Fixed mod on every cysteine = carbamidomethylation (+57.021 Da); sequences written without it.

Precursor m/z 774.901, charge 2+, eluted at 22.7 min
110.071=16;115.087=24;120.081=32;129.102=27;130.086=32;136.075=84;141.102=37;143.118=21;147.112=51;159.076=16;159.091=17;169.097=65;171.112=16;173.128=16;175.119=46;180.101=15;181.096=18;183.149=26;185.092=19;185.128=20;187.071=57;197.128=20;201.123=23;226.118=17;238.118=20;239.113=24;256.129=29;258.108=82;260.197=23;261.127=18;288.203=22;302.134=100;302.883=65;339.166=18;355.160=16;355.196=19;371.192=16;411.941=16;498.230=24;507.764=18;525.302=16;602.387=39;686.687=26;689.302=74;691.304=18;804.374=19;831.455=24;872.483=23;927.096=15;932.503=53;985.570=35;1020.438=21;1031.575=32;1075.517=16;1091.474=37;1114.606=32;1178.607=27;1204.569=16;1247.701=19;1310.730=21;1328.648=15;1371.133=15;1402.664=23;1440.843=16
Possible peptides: {"DAALM(+15.99)VTNDGATILK": 0.99}
Mods: oxidation on M5
Molecular formula: C65H113N17O24S
Intensity explained: 28%
Cleavages seen: 9 of 14
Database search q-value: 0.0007
Organism: Mus musculus
Measured neutral mass: 1547.787 Da
Stretches of unproven order: D1-A2, N8-D9, G10-I13
Ions assigned:
- y1-18, 129.102
- y1-17, 130.086
- y1, 147.112
- a2, 159.076
- b2, 187.071
- b3, 258.108
- y2, 260.197
- b4, 371.192
- y6, 602.387
- y8, 831.455
- y9, 932.503
- y10, 1031.575
- y11-64, 1114.606
- y11, 1178.607

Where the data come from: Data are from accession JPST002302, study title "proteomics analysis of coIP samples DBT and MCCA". The sample was obtained from Mus musculus. Digestion: trypsin. Setup: Q Exactive, HCD.